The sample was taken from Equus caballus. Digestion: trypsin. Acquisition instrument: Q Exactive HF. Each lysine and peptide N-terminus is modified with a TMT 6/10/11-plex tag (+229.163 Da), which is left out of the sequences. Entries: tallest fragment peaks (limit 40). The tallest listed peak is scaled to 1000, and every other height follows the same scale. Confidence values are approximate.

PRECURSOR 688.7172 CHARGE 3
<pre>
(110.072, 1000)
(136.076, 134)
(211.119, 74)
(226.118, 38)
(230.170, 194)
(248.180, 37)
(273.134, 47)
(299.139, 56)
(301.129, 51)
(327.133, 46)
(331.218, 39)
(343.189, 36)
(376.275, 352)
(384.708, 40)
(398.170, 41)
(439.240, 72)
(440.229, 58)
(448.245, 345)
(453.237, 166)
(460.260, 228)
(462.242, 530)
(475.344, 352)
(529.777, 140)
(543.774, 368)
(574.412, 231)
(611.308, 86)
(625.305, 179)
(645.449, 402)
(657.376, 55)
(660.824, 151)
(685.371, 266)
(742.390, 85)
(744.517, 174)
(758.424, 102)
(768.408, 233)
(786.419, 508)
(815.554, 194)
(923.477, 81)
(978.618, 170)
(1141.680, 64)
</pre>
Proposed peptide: TEPQTHYYAVAVVK (99%)
Modifications: only the fixed ones | Molecular formula: C90[13C]8H152N20[15N]2O26 | Monoisotopic mass: 2063.1457 Da | Mass error: -7.7 ppm | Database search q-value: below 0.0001 | Protein's organism: Equus caballus | Precursor neutral mass: 2063.130 Da | Order taken from the database: P3-Q4
Interpreted peaks:
m/z 110.072: Imm-H
m/z 136.076: Imm-Y
m/z 226.118: internal PQ
m/z 230.170: intact tag
m/z 273.134: internal HY-CO
m/z 299.139: internal YY-CO
m/z 301.129: internal HY
m/z 327.133: internal YY
m/z 331.218: b1+
m/z 376.275: y1+
m/z 398.170: internal YYA
m/z 453.237: b6-H2O++
m/z 460.260: b2+
m/z 462.242: b6++
m/z 475.344: y2+
m/z 543.774: b7++
m/z 574.412: y3+
m/z 625.305: b8++
m/z 645.449: y4+
m/z 657.376: a4+
m/z 660.824: b9++
m/z 685.371: b4+
m/z 744.517: y5+
m/z 758.424: a5+
m/z 768.408: b5-H2O+
m/z 786.419: b5+
m/z 815.554: y6+
m/z 923.477: b6+
m/z 978.618: y7+
m/z 1141.680: y8+